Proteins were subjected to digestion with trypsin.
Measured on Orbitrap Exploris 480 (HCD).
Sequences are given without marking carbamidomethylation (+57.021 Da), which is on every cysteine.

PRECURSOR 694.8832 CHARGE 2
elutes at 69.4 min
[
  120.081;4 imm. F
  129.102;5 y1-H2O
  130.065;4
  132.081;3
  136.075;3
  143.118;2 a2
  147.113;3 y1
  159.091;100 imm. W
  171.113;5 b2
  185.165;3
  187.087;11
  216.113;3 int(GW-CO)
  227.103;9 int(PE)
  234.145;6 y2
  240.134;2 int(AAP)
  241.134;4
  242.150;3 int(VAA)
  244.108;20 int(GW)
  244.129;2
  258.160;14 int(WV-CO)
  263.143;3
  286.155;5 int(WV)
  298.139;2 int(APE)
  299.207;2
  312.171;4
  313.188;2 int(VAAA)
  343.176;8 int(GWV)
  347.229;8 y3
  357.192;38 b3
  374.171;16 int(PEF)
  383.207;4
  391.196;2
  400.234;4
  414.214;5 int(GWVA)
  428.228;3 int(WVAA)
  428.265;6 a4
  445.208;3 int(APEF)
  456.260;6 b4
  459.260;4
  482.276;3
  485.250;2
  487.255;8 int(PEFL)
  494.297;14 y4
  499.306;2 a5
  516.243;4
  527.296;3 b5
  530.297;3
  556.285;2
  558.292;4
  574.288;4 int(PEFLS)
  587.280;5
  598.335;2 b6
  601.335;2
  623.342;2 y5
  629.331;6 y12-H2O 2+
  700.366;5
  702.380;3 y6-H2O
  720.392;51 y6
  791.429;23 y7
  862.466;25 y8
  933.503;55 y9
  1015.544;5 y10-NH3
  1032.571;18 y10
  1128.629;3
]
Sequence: LGWVAAAPEFLSK
Assignment confidence: 0.99
Competing matches: none found
Modifications: none; Monoisotopic mass: 1387.7500 Da; Error: +1.3 ppm; Explained intensity: 85%; Cleavages seen: 11 of 12; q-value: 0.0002; Neutral mass: 1387.752 Da; Order taken from the database: L1-G2